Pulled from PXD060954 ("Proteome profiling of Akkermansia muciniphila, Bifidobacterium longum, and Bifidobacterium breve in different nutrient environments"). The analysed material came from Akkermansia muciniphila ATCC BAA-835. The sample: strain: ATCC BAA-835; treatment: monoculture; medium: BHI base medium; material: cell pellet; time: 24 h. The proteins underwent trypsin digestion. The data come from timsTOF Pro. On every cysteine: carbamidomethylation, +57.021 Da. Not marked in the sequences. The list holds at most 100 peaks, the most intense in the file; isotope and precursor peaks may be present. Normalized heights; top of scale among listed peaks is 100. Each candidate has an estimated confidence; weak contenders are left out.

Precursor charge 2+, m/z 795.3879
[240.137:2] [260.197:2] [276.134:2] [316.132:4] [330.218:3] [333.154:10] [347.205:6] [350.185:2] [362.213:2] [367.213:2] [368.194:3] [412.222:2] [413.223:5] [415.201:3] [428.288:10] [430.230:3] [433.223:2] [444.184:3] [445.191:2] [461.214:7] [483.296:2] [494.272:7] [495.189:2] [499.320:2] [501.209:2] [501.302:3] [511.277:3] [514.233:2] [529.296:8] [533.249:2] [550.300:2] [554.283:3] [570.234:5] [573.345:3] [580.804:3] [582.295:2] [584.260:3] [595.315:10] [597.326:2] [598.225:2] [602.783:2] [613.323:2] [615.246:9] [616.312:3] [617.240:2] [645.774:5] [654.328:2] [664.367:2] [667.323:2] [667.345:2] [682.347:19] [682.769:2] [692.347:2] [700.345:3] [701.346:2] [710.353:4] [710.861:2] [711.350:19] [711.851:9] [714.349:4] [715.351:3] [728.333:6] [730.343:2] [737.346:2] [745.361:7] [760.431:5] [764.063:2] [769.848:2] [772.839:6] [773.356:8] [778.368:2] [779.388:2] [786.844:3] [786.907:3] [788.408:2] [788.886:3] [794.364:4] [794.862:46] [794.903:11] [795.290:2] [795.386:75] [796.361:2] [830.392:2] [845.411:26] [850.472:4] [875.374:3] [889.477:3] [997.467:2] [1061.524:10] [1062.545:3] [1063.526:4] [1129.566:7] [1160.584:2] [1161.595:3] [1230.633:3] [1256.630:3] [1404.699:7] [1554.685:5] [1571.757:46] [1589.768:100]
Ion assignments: {"347.205": "y3", "494.272": "y4", "595.315": "y5", "682.347": "y6", "845.411": "y7", "1129.566": "y10", "1404.699": "y12", "333.154": "b3", "461.214": "b4", "745.361": "b7", "316.132": "b3-NH3", "444.184": "b4-NH3", "501.209": "b5-NH3", "615.246": "b6-NH3", "728.333": "b7-NH3", "795.386": "precursor++", "1589.768": "precursor", "445.191": "b4-NH3 iso1"}
Shortlist:
  QGFQGNIYSTFATR (confidence 99%)
Mods: none
Calculated mass: 1588.7634 Da
Mass error: -1.4 ppm
Intensity explained: 46%
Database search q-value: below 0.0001
Source protein: Beta-lactamase domain protein (Amuc_0238, B2UMD2)
Position in protein: 77-90
Taxon: Akkermansia muciniphila
Residues whose order the peaks leave open: Q1-G2, G5-I7, A12-R14
Likely interfering peptide: GLSTAVGDEGGFAPALK, 2+, precursor 795.41. Ions: y2 260.197, y4 428.288, b5 430.230, y5 499.320, b6 529.296, b8 701.346, y8 760.431, b9 830.392, y9 889.477, y11 1061.524